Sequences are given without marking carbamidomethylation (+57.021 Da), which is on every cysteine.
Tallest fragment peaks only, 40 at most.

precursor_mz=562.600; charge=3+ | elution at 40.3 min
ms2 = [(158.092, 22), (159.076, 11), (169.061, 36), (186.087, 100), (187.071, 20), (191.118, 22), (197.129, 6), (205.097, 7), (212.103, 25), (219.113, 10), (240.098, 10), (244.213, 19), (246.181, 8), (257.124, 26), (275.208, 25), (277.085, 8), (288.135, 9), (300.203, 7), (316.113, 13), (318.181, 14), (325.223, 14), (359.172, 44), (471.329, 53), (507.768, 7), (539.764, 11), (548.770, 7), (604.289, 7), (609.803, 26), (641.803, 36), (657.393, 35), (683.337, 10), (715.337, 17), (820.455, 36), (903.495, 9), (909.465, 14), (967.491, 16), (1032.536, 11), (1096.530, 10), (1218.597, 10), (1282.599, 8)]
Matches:
#1 ANAFGEEM[Oxidation]YGEPVKK (0.99)
Formula: C74H112N18O25S
Bond coverage: 9 of 14
Protein: F-BAR domain-containing protein (EHI_065490, B1N368)
Position in protein: 201-215
Taxon: Entamoeba histolytica
Measured neutral mass: 1684.778 Da
Fragment assignments: 186.087: b2, 471.329: y4, 169.061: b2-NH3, 820.455: y7, 641.803: y11²⁺, 657.393: y6, 609.803: y11-CH4SO²⁺, 257.124: b3, 275.208: y2, 191.118: internal-AF-CO, 158.092: a2, 187.071: internal-GE, 715.337: y12²⁺, 967.491: y8, 325.223: internal-PVK, 316.113: internal-GEE, 159.076: internal-GE-CO, 539.764: y9-H2O²⁺, 1032.536: y9-CH4SO, 1096.530: y9, 219.113: internal-AF, 1218.597: y11-CH4SO, 240.098: b3-NH3, 683.337: y12-CH4SO²⁺, 903.495: y8-CH4SO, 277.085: internal-EM[Oxidation], 1282.599: y11, 604.289: y10-H2O²⁺, 548.770: y9²⁺, 205.097: internal-FG, 197.129: internal-PV

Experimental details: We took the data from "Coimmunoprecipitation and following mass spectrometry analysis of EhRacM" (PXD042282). Derived from Entamoeba histolytica HM-1:IMSS. Experimental condition: strain: HM-1:IMSS; material: trophozoites; genotype: HA-EhRacM overexpression; treatment: DSP crosslinking; medium: BIS medium; extract: anti-HA co-immunoprecipitation eluate. Digested with trypsin. Acquisition instrument: Orbitrap Fusion Lumos.